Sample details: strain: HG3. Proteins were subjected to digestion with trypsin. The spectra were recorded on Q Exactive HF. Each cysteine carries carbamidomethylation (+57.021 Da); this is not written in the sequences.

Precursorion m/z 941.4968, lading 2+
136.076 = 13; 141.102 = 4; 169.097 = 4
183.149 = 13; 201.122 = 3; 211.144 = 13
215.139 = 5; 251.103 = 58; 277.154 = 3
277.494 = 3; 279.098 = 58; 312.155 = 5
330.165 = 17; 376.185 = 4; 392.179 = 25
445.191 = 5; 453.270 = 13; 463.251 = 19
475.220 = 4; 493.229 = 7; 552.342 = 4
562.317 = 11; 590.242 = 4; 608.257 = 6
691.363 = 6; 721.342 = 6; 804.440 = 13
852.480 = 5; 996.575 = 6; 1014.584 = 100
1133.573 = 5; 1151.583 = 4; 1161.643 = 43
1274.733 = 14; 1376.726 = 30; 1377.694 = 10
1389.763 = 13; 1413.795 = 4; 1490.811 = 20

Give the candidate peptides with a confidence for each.
DYLTDLFPILEVGTSAK
Est. probability: 99%

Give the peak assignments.
* 136.076 = Y immonium
* 183.149 = internal PI-28
* 201.122 = y2-17
* 211.144 = internal PI
* 215.139 = internal LT
* 251.103 = a2
* 277.154 = internal YL
* 279.098 = b2
* 312.155 = internal LTD-18
* 330.165 = internal LTD
* 376.185 = internal DLF
* 392.179 = b3
* 453.270 = internal PILE
* 463.251 = y5
* 475.220 = b4-18
* 493.229 = b4
* 552.342 = internal PILEV
* 562.317 = y6
* 590.242 = b5-18
* 608.257 = b5
* 691.363 = y7
* 721.342 = b6
* 804.440 = y8
* 996.575 = y10-18
* 1014.584 = y10
* 1161.643 = y11
* 1274.733 = y12
* 1389.763 = y13
* 1490.811 = y14

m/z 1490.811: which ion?
What appears at m/z 1490.811 is y14, namely the last 14 residues (TDLFPILEVGTSAK), charge 1+.

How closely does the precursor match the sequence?
Error in ppm: +1.0 (calculated m/z 941.4958).